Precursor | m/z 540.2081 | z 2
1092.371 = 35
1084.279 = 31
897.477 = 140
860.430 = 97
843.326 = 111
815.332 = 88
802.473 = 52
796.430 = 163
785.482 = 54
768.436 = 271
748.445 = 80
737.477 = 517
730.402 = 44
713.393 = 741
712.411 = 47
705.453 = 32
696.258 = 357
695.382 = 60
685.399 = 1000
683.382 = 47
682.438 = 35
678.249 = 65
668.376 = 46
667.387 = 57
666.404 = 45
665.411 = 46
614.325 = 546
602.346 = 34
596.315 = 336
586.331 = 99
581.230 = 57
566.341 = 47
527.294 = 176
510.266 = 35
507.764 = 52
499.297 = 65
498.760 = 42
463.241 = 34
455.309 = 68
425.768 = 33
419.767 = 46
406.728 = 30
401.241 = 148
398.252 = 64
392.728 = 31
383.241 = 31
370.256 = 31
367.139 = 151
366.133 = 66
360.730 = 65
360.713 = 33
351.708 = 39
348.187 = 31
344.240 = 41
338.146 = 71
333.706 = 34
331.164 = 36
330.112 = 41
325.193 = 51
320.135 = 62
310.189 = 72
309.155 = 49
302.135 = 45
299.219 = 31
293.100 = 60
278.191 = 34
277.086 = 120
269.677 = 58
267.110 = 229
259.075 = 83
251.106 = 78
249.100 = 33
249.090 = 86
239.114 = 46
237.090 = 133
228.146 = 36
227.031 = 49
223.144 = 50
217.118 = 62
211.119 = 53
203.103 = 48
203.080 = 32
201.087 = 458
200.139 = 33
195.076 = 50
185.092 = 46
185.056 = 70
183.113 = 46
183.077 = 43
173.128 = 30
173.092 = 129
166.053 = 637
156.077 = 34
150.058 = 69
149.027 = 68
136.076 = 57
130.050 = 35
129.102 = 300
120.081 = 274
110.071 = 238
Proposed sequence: HEAGGEDFAM(ox) (very strong)
PTMs: oxidation on M10
Elemental formula: C44H62N12O18S
Matched intensity: 23%
Backbone bonds with an ion: 6 of 9
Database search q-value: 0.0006
Source protein: RNA-binding protein 8A (RBM8A, Q9Y5S9)
Residues: 8-17
Residues whose order the peaks leave open: H1-E2, G4-E6
Fragment ions: H immonium (110.071) | F immonium (120.081) | y1 (166.053) | y2-CH4SO (173.092) | y2 (237.090) | a2 (239.114) | b2-H2O (249.100) | b2 (267.110) | b3-H2O (320.135) | b3 (338.146) | b6 (581.230) | b7-H2O (678.249) | b7 (696.258) | a8 (815.332) | b8 (843.326)

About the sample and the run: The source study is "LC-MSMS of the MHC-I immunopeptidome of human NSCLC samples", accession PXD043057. The specimen is from Homo sapiens. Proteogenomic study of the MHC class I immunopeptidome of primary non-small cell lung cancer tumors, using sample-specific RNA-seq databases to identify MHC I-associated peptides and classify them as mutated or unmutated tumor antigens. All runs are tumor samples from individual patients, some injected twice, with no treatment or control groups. Conditions of this sample: material: lung tumor tissue; clinical group: non-small cell lung carcinoma; extract: MHC class I immunoprecipitation (W6/32), eluted peptides. Keep in mind that nobody digested this sample with a protease before measuring it. MS used: orbitrap.